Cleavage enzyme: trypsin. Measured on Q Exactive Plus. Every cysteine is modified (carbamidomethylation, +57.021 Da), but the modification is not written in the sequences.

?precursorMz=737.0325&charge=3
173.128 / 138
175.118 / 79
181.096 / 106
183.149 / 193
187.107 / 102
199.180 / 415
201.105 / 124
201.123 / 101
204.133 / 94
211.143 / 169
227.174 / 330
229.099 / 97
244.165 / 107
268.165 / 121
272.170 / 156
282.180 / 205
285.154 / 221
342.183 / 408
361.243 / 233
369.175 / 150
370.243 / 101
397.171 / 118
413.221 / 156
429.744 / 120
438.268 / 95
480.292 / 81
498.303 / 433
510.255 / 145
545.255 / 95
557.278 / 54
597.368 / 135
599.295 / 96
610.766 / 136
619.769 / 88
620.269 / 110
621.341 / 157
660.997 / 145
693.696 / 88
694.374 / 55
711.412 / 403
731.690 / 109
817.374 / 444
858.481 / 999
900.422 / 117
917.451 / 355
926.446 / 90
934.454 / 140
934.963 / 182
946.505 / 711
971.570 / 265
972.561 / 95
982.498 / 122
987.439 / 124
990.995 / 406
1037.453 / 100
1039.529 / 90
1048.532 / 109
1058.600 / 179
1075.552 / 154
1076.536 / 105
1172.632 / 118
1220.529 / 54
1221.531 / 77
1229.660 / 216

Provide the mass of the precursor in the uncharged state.
Subtract 1.00728 from the m/z and multiply the result by 3: 2208.076 Da.

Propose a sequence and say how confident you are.
MPLATSTDYGNSLFNVHTLK (90%)

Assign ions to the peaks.
m/z 361.24: y3
m/z 498.30: y4
m/z 597.37: y5
m/z 711.41: y6
m/z 858.48: y7
m/z 429.74: y7^2
m/z 971.57: y8
m/z 1058.60: y9
m/z 1172.63: y10
m/z 1229.66: y11
m/z 934.45: y17^2
m/z 991.00: y18^2
m/z 1039.53: y19^2
m/z 229.10: b2
m/z 342.18: b3
m/z 413.22: b4
m/z 817.37: b8
m/z 1037.45: b10
m/z 480.29: y4-H2O
m/z 982.50: y18-NH3^2
m/z 1220.53: b12-H2O
m/z 201.11: a2
m/z 173.13: int SL-CO
m/z 183.15: int PL-CO
m/z 201.12: int SL
m/z 211.14: int PL
m/z 282.18: int PLA
m/z 934.96: y17^2+i
m/z 1221.53: b12-H2O+i

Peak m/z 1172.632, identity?
The ion y10 gives the peak at m/z 1172.632; it corresponds to the last 10 residues (NSLFNVHTLK), charge 1+.

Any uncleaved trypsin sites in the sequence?
The peptide contains none.

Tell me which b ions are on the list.
b2, b3, b4, b8 and b10.